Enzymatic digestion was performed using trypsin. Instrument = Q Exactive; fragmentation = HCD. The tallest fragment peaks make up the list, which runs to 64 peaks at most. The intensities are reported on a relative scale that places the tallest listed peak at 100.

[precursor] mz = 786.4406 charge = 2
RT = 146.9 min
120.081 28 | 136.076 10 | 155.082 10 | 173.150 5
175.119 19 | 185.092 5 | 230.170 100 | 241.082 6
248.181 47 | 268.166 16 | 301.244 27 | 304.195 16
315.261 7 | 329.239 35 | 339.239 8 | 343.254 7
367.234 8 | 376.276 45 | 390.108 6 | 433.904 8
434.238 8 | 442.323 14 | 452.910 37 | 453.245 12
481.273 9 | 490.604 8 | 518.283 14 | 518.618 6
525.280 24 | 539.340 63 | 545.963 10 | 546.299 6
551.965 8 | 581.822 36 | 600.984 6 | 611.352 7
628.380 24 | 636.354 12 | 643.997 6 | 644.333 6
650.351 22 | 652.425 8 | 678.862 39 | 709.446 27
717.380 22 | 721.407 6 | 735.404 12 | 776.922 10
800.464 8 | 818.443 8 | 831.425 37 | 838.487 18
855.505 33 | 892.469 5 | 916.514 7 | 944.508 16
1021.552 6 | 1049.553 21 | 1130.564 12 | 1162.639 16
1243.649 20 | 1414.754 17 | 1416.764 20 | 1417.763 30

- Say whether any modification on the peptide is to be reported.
  Yes, list a TMT 6/10/11-plex tag on the N-terminus and carbamidomethylation on C3.

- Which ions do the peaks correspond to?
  {"175.119": "y1", "628.380": "y6", "855.505": "y8", "1130.564": "y10", "1243.649": "y11", "329.239": "b1", "442.323": "b2", "717.380": "b4", "831.425": "b5", "944.508": "b6", "611.352": "y6-NH3", "301.244": "a1", "916.514": "a6", "268.166": "internal IPG", "367.234": "internal PGLV", "390.108": "internal C[+57.0215]DN", "230.170": "whole tag"}

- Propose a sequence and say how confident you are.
  * [+229.1629]-VIC[+57.0215]DNIPGLVSR, 0.99

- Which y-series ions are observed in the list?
  y1, y6, y8, y10 and y11.

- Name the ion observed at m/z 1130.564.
  At m/z 1130.564 the ion is y10, which denotes the last 10 residues (CDNIPGLVSR), charge 1+.

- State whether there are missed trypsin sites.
  None were missed.